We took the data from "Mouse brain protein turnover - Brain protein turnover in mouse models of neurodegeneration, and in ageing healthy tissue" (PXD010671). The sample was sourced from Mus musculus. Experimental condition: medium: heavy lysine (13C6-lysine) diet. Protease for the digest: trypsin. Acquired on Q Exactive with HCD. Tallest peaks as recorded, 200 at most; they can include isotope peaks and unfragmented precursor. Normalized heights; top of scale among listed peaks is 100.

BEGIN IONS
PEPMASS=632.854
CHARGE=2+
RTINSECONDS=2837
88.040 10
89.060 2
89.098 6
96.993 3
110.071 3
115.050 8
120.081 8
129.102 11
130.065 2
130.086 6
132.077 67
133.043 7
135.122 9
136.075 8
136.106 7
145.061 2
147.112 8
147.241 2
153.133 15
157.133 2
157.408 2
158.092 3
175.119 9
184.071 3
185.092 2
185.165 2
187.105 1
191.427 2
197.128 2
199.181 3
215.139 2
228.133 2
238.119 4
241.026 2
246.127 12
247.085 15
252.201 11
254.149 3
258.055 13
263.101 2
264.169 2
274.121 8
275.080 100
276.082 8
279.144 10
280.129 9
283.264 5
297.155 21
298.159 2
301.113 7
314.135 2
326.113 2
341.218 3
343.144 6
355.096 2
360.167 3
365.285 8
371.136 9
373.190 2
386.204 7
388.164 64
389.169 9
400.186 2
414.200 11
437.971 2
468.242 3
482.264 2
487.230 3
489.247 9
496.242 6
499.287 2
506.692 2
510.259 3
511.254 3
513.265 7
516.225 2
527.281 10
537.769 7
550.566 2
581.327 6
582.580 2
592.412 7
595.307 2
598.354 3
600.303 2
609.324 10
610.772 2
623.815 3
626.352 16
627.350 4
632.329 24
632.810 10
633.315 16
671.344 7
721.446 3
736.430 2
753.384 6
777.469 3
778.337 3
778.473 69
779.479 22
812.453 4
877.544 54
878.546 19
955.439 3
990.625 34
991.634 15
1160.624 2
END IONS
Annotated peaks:
- 133.043: immonium C(cam)
- 135.122: y1-H2O+
- 136.106: y1-NH3+
- 153.133: y1+
- 228.133: internal NL
- 246.127: internal C(cam)L-CO
- 247.085: a2+
- 252.201: y2+
- 258.055: b2-NH3+
- 274.121: internal C(cam)L
- 275.080: b2+
- 276.082: b2+ iso1
- 301.113: internal GEN
- 341.218: internal NLL
- 360.167: a3+
- 365.285: y3+
- 371.136: b3-NH3+
- 373.190: internal C(cam)LV
- 388.164: b3+
- 389.169: b3+ iso1
- 414.200: internal GENL
- 487.230: b4+
- 592.412: y5+
- 721.446: y6+
- 778.473: y7+
- 779.479: y7+ iso1
- 877.544: y8+
- 878.546: y8+ iso1
- 990.625: y9+
- 991.634: y9+ iso1
Match: NC(cam)LVGENLLVK(+6) (very strong, 99%)
Mods: carbamidomethylation on C2 and a heavy SILAC label on K11; Chemical formula: C48[13C]6H95N15O17S; Theoretical neutral mass: 1263.6952 Da; Matched intensity: 55%; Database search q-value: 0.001; Taxon: Mus musculus